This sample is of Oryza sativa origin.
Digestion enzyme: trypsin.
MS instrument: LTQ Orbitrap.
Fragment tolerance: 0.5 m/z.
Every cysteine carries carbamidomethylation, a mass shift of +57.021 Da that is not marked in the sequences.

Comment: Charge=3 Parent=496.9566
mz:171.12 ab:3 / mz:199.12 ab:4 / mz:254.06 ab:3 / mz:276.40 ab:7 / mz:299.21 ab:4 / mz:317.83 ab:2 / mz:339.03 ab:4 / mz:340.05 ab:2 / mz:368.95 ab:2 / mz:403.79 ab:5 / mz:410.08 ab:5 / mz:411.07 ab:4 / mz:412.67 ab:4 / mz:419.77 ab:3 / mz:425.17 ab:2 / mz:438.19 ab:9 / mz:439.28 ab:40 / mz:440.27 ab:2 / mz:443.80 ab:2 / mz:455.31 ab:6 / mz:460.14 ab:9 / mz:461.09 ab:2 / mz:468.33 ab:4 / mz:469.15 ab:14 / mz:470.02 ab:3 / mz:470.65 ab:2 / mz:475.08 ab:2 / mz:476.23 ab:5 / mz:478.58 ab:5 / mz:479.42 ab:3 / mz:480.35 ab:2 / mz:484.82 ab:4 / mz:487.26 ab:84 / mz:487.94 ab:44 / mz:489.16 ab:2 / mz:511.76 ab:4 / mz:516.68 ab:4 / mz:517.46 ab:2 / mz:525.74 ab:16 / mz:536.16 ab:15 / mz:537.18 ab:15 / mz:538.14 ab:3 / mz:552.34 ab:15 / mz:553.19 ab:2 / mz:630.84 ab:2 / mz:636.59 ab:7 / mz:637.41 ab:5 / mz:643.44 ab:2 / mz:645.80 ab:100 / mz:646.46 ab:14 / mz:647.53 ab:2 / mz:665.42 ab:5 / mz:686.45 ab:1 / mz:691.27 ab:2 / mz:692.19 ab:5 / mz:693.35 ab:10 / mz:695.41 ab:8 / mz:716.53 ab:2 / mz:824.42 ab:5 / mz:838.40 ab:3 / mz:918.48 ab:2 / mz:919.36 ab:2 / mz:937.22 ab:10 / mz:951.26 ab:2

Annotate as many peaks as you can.
171.12: a2; 199.12: b2; 412.67: b8(2+); 439.28: y3; 440.27: y3+i; 460.14: b9-18(2+); 469.15: b9(2+); 525.74: b10(2+); 552.34: y4; 553.19: y4+i; 645.80: y11(2+); 665.42: y5; 695.41: y12(2+); 824.42: b8

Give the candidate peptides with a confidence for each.
VVSVHSSQLIYTR - very high, 99%